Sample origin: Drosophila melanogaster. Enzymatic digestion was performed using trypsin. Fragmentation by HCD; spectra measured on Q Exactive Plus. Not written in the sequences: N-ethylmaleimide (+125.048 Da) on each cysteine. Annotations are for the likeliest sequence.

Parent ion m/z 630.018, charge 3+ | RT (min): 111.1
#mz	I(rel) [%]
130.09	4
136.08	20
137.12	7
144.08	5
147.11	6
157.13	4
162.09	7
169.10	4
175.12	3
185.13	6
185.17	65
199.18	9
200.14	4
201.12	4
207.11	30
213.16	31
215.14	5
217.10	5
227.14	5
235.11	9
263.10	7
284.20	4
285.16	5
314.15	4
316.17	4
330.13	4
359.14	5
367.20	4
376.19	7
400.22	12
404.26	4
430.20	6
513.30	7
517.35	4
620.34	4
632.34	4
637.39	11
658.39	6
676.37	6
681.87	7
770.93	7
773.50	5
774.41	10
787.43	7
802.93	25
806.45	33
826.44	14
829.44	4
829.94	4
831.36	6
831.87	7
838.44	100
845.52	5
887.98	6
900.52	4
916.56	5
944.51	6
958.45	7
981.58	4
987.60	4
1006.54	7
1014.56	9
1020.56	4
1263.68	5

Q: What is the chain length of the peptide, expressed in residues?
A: 19 residues.

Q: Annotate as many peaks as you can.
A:
- 130.09: y1-17
- 147.11: y1
- 185.17: a2
- 213.16: b2
- 215.14: internal-LT
- 284.20: b3
- 400.22: internal-ASQL
- 404.26: y3
- 517.35: y4
- 632.34: y11(2+)
- 681.87: y12(2+)
- 770.93: y16-64(2+)
- 774.41: y15(2+)
- 802.93: y16(2+)
- 806.45: y17-64(2+)
- 829.44: y17-18(2+)
- 829.94: y17-18(2+) M+1
- 838.44: y17(2+)
- 845.52: y7
- 887.98: y18(2+)
- 916.56: y8
- 987.60: y9
- 1263.68: y11

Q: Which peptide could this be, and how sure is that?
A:
1. LVAGGGAVEM(ox)AASQLLTRK, high, 99%

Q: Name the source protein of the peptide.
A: T-complex protein 1 subunit gamma (CCT3, P48605), residues 409 to 427.

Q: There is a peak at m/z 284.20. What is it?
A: The identity of the m/z 284.20 peak is b3: the first 3 residues (LVA), charge 1+.

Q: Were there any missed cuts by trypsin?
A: n = 1; after R18.